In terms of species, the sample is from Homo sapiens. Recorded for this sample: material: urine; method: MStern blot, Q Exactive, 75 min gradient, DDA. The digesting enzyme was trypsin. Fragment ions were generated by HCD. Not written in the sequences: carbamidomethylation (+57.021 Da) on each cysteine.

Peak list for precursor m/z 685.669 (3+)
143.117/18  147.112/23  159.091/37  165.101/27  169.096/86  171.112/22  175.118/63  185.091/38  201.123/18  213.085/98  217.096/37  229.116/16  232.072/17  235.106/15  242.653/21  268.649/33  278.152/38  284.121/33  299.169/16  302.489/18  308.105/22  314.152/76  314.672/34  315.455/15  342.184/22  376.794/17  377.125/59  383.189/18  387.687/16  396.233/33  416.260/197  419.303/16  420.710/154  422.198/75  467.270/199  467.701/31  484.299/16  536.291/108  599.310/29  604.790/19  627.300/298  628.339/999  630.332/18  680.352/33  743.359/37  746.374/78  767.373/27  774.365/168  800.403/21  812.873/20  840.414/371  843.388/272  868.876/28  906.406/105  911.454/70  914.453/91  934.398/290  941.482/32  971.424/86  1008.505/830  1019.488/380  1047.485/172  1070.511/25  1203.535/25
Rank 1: RAPAACFCIPAPDPDAVAR - near certain, 99%
Molecular formula: C88H139N27O26S2; Protein: Envoplakin (EVPL, Q92817); Residues: 459-477; Organism: Homo sapiens; Measured neutral mass: 2053.985 Da; Order not fixed by the main ion series: R1-A4, P14-D15, A16-A18
Annotation:
143.117/18[internal AV-CO]  147.112/23[n/a]  159.091/37[n/a]  165.101/27[n/a]  169.096/86[internal AP]  171.112/22[internal AV]  175.118/63[y1]  185.091/38[internal PD-CO]  201.123/18[n/a]  213.085/98[internal PD]  217.096/37[n/a]  229.116/16[n/a]  232.072/17[internal AC]  235.106/15[n/a]  242.653/21[n/a]  268.649/33[n/a]  278.152/38[n/a]  284.121/33[internal APD]  299.169/16[n/a]  302.489/18[n/a]  308.105/22[internal CF]  314.152/76[b6++]  314.672/34[y6++]  315.455/15[n/a]  342.184/22[n/a]  376.794/17[n/a]  377.125/59[n/a]  383.189/18[internal PDAV]  387.687/16[b7++]  396.233/33[b4]  416.260/197[y4]  419.303/16[n/a]  420.710/154[y8++]  422.198/75[n/a]  467.270/199[b5]  467.701/31[b8++]  484.299/16[n/a]  536.291/108[n/a]  599.310/29[n/a]  604.790/19[n/a]  627.300/298[b6]  628.339/999[y6]  630.332/18[n/a]  680.352/33[n/a]  743.359/37[y7]  746.374/78[a7]  767.373/27[n/a]  774.365/168[b7]  800.403/21[n/a]  812.873/20[n/a]  840.414/371[y8]  843.388/272[n/a]  868.876/28[n/a]  906.406/105[a8]  911.454/70[y9]  914.453/91[n/a]  934.398/290[b8]  941.482/32[n/a]  971.424/86[n/a]  1008.505/830[y10]  1019.488/380[a9]  1047.485/172[b9]  1070.511/25[n/a]  1203.535/25[n/a]